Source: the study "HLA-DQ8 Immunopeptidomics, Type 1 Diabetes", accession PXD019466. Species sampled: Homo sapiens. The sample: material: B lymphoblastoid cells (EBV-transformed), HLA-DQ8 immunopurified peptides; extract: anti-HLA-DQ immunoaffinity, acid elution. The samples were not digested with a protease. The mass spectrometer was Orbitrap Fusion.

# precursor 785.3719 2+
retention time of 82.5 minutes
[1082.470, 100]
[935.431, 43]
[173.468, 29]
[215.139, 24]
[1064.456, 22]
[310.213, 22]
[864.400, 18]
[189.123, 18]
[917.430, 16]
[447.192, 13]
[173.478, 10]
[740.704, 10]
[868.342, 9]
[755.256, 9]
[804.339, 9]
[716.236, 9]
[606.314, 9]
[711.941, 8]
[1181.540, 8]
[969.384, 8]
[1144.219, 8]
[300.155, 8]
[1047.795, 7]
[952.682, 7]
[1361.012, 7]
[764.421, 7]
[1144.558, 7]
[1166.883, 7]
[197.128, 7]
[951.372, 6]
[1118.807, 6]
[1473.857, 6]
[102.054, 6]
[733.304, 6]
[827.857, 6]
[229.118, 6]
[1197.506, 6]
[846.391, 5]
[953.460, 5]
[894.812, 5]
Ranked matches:
1) ITIYDEEAM[Oxidation]VEAVA | very high
Modifications: oxidation on M9 | Intensity explained: 62% | Cleavages seen: 7 of 13 | Source protein: Pro-cathepsin H (CTSH, P09668) | Position in protein: 231-244 | Protein's organism: Homo sapiens | Observed mass: 1568.729 Da | Order taken from the database: I1-T2, I3-D5, E11-A12, V13-A14
Ion assignments:
- 189.123: y2
- 215.139: b2
- 606.314: b5
- 864.400: b7
- 935.431: b8
- 1082.470: b9
- 1181.540: b10
- 197.128: b2-H2O
- 310.213: b3-H2O
- 846.391: b7-H2O
- 917.430: b8-H2O
- 1064.456: b9-H2O
- 229.118: VE internal
- 300.155: VEA internal
- 447.192: EAM[Oxidation]V internal
- 102.054: imm E